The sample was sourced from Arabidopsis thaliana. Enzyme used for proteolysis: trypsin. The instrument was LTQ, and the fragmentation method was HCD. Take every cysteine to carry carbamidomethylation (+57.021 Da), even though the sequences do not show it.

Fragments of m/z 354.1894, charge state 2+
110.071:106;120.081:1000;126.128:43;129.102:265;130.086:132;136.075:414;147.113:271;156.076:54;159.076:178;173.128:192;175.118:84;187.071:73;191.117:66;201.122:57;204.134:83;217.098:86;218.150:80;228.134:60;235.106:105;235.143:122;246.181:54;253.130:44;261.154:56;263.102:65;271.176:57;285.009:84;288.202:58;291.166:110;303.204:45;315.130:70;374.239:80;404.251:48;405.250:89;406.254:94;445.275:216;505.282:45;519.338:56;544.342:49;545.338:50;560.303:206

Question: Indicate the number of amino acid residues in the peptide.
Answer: Number of residues: 7.

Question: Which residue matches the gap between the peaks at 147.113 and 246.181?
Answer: gap=99.068; residue=valine (V); residue mass=99.068

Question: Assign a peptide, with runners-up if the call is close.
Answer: FDAAGVK (0.99)

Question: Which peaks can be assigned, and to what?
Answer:
F immonium: 120.081
y1: 147.113
y1-H2O: 129.102
y5: 445.275
y6: 560.303
int DA-CO: 159.076
y1-NH3: 130.086
a2: 235.106
y4: 374.239
int DA: 187.071
int DAAG: 315.130
b2: 263.102
int AGV: 228.134
y2: 246.181
y3: 303.204